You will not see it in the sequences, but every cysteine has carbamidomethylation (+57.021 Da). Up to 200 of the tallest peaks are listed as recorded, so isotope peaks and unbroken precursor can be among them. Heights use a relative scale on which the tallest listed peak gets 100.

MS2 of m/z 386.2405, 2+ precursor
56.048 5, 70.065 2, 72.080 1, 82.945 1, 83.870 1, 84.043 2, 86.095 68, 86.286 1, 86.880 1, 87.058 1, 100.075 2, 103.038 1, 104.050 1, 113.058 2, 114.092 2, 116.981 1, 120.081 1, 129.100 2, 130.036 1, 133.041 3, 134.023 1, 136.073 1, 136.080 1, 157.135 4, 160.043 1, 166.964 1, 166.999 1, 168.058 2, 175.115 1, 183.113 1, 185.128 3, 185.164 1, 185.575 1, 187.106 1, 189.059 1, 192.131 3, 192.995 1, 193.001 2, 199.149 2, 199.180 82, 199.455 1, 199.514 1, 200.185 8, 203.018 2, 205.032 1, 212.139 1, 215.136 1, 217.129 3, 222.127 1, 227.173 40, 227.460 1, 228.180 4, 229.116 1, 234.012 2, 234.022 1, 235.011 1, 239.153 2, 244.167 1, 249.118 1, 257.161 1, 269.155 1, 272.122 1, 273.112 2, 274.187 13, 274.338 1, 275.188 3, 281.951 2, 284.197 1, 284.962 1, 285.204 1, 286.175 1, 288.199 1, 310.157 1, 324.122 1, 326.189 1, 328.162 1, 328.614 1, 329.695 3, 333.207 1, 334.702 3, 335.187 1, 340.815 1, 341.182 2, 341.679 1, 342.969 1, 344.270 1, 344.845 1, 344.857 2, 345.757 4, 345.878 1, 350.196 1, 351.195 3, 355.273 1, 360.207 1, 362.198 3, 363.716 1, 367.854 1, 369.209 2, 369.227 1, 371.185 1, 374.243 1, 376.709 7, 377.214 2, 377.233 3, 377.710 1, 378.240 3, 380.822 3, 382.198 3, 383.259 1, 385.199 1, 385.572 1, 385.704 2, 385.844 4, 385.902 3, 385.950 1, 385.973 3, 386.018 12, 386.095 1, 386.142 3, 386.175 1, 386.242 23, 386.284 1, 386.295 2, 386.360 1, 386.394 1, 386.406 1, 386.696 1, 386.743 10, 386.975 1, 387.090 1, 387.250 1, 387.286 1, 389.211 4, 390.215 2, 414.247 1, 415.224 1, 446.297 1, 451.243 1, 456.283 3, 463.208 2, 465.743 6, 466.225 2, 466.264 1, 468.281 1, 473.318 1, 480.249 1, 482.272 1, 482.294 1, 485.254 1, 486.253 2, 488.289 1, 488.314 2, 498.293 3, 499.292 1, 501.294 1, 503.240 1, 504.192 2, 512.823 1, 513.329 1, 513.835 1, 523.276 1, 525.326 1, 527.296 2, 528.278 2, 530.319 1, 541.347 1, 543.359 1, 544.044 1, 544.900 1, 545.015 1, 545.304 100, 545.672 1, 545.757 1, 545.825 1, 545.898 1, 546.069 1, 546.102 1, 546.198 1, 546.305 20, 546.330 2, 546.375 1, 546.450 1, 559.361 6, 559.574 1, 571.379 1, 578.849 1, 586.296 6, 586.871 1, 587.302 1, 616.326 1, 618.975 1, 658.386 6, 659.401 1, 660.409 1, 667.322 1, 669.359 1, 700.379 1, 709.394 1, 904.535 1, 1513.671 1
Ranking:
* LIGVDVR | fairly high, 95%
Formula: C34H62N10O10
Monoisotopic mass: 770.4650 Da
Matched intensity: 53%
Bond coverage: 6 of 6
Protein: phosphopyruvate hydratase (L484_004312, W9SEQ1)
Order not shown by the fragments: none
Fragment annotation:
y1	175.115
y2	274.187
y3	389.211
y4	488.289
y5	545.304
y6	658.386
y6^2+	329.695
b2	227.173
b3	284.197
b4	383.259
b5	498.293
y2-NH3	257.161
y5-H2O	527.296
y5-NH3	528.278
a2	199.180
precursor-H2O^2+	377.233
int(GVD)	272.122
Imm-V	72.080
Imm-L/I	86.095
a2 iso1	200.185
y2 iso1	275.188
b5 iso1	499.292

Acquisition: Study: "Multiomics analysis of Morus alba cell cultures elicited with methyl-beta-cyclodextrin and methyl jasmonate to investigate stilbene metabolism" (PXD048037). The sample was sourced from Morus alba. Experimental condition: material: suspension culture cells; extract: total protein, phenol extraction, tryptic digest; time: 72 h. Digest: trypsin. Run on 6550 iFunnel Q-TOF LC/MS, fragmented with CID.